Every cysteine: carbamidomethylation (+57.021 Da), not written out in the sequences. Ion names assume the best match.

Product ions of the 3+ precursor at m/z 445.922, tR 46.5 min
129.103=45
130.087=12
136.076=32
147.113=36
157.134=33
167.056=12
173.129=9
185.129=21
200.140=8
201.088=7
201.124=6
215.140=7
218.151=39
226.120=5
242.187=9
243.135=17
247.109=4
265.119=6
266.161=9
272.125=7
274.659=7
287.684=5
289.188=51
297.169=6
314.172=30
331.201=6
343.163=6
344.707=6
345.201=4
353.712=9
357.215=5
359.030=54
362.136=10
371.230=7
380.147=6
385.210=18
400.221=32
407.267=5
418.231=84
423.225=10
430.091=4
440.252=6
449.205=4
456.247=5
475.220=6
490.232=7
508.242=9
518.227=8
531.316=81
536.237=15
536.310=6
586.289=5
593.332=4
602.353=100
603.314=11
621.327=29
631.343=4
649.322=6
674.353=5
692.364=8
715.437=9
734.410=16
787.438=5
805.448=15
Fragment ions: 129.103 y1-H2O; 130.087 y1-NH3; 136.076 immonium Y; 147.113 y1; 157.134 int LA-CO; 185.129 int LA; 200.140 y2-H2O; 201.088 int EA; 201.124 y2-NH3; 215.140 int IE-CO; 218.151 y2; 242.187 b2; 243.135 int IE; 266.161 y5++; 272.125 int EAA; 289.188 y3; 314.172 int AIE; 362.136 int EYS-H2O; 371.230 b3; 380.147 int EYS; 385.210 int AIEA; 400.221 y4-H2O; 418.231 y4; 440.252 precursor-NH3+++; 508.242 int KEYS; 531.316 y5; 593.332 a5; 602.353 y6; 603.314 b5-H2O; 621.327 b5; 715.437 y7; 734.410 b6; 787.438 b7-H2O; 805.448 b7
Best match: LKEYSLAIEAAK (99%)
Modifications: none | Monoisotopic mass: 1334.7446 Da | Share of listed intensity explained: 77% | Cleavages seen: 9 of 11 | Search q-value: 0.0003 | From protein: Clathrin heavy chain (PBANKA_1434700, A0A509ARS1) | Location: 1541-1552

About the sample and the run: organism=Plasmodium berghei ANKA. The study examines how the cGMP-dependent protein kinase PKG controls calcium signals in malaria parasites through its partner protein ICM1. Phosphoproteomic analysis in Plasmodium berghei gametocytes maps a densely phosphorylated ICM1 region whose phosphorylation depends on PKG activity. Recorded for this sample: strain: ANKA. The digest was prepared with trypsin. Instrument of acquisition: Orbitrap Fusion Lumos.